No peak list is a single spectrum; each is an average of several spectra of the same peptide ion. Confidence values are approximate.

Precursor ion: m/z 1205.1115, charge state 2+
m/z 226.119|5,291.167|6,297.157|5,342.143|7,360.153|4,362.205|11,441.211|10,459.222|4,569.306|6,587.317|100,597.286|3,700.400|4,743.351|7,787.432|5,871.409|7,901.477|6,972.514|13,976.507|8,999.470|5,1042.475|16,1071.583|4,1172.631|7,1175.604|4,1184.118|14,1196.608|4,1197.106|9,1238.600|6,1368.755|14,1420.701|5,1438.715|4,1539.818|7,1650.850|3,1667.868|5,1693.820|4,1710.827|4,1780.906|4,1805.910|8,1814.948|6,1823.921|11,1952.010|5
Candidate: (+42.01)-SQTVHFQGNPVTVANSIPQAGSK
Probability correct: 0.99
PTMs: acetylation on the N-terminus
Molecular formula: C104H165N31O35
Explained intensity: 69%
Bonds covered: 14 of 22
Taxon: Escherichia coli
Residues whose order the peaks leave open: S1-V4, G8-N9, P10-V11, P18-Q19, G21-K23
Fragment annotation: y3 at 291.167, y4 at 362.205, y6 at 587.317, y7 at 700.400, y8 at 787.432, y9 at 901.477, y10 at 972.514, y11 at 1071.583, y12 at 1172.631, y14 at 1368.755, y16 at 1539.818, y17 at 1667.868, y18 at 1814.948, y19 at 1952.010, y19++ at 976.507, y6-H2O at 569.306, y17-NH3 at 1650.850, b13-NH3 at 1420.701, precursor-NH3++ at 1196.608, internal PQ at 226.119, internal PQA at 297.157, internal PQAGS at 441.211, precursor-NH3++ isotope at 1197.106

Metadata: The sample comes from Escherichia coli. Fragmentation = HCD.